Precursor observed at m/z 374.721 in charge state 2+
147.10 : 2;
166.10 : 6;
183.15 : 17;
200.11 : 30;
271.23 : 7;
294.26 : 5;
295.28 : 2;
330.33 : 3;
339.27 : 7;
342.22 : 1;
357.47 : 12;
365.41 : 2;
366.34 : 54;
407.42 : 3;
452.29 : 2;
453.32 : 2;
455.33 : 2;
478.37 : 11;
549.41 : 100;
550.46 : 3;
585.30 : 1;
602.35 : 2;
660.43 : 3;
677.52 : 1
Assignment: AQAALFK
Match confidence: 99%
PTMs: none; Calculated mass: 747.4279 Da; Explained intensity: 69%; Bonds covered: 6 of 6; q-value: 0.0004; Stretches of unproven order: none
Matched peaks:
* 549.41 = y5
* 200.11 = b2
* 183.15 = b2-NH3
* 478.37 = y4
* 339.27 = y6(2+)
* 271.23 = b3
* 294.26 = y2
* 660.43 = y6-NH3
* 550.46 = y5 13C
* 407.42 = y3
* 602.35 = b6
* 455.33 = b5
* 342.22 = b4

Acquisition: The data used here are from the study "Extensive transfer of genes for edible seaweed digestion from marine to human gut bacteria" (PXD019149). Sampled organism(s): Bacteroides thetaiotaomicron. The sample: strain: 3731. enzyme=trypsin. How were the spectra acquired? On LTQ Orbitrap Classic, using CID. Fragment m/z values are accurate only to about 0.5.